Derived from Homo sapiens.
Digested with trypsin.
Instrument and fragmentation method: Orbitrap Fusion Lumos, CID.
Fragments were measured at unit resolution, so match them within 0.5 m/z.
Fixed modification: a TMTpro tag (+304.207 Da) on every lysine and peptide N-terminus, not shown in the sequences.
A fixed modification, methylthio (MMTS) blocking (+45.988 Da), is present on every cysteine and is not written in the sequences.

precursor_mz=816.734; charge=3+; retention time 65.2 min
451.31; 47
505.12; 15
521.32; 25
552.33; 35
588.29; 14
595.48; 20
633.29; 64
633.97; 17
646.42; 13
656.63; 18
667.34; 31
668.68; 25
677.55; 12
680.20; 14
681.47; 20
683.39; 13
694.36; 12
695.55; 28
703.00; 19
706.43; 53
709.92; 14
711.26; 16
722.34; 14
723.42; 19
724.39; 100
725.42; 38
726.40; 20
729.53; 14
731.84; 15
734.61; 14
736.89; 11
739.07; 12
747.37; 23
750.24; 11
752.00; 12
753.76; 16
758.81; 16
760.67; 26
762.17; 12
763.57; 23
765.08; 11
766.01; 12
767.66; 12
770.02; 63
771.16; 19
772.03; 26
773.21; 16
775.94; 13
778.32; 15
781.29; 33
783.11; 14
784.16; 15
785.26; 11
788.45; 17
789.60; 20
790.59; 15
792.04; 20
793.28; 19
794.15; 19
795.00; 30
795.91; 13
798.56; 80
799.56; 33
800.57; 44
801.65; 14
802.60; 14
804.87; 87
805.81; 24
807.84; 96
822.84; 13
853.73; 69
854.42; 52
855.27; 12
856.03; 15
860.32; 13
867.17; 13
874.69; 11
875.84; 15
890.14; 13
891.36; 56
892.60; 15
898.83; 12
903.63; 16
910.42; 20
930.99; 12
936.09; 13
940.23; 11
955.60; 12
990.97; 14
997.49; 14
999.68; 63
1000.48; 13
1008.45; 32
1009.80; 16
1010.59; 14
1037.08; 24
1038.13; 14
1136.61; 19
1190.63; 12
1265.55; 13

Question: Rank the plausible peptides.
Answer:
  SEPQDFQEADSWGDTK - 0.99

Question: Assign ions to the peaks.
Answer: [(451.31, "y1 +K"), (552.33, "y2 +T"), (667.34, "y3 +D"), (724.39, "y4 +G"), (910.42, "y5 +W"), (997.49, "y6 +S"), (521.32, "b2 +SE"), (1008.45, "b6"), (1136.61, "b7 +Q"), (1265.55, "b8 +E"), (633.29, "b8²⁺"), (770.02, "b11²⁺ +ADS"), (891.36, "b13²⁺ +WG"), (999.68, "b15²⁺ +DT"), (725.42, "y4+i")]

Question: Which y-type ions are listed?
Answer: y1, y2, y3, y4, y5 and y6.

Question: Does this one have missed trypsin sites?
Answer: The peptide contains none.

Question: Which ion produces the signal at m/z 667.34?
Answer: The identity of the m/z 667.34 peak is y3: the last 3 residues (DTK), charge 1+.

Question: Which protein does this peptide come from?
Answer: Microtubule-associated protein 1A (MAP1A, P78559), residues 1019 to 1034.